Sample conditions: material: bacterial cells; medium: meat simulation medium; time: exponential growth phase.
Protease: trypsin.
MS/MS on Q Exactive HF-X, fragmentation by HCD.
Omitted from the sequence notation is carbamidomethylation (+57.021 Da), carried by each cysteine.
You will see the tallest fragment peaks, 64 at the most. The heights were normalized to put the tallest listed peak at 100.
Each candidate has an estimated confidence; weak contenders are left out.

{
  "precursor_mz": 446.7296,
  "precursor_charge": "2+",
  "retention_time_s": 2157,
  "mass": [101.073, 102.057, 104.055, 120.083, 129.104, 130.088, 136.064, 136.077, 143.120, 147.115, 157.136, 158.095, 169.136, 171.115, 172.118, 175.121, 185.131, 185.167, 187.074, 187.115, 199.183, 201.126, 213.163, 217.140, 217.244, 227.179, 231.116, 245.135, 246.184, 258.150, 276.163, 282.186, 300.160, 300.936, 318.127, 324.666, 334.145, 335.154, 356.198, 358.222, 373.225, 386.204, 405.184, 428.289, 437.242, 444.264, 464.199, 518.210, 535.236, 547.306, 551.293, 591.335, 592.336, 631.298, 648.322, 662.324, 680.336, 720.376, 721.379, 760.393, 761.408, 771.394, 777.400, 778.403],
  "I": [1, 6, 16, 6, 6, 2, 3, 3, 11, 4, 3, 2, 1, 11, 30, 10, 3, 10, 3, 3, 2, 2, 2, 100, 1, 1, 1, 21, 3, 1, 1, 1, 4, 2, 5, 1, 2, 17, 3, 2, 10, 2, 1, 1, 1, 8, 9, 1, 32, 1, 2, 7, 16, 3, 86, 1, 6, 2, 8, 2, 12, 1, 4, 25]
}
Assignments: [(175.121, "y1 +R"), (335.154, "y2 +C"), (464.199, "y3 +E"), (535.236, "y4 +A"), (648.322, "y5 +L"), (324.666, "y5++"), (761.408, "y6 +I"), (245.135, "b2 +MI"), (358.222, "b3 +L"), (158.095, "y1-NH3"), (318.127, "y2-NH3"), (518.210, "y4-NH3"), (631.298, "y5-NH3"), (217.140, "a2"), (157.136, "internal LA-CO"), (185.131, "internal LA"), (199.183, "internal IL-CO"), (227.179, "internal IL"), (102.057, "imm E"), (104.055, "imm M")]
Likeliest peptide: MILAECR, probability 99%
Elemental formula: C36H65N11O11S2
Cleavages seen: 6 of 6
From protein: Large ribosomal subunit protein uL2 (rplB, A0A1D2JV97)
Protein positions: 184-190
Protein's organism: Brochothrix thermosphacta
Order taken from the database: none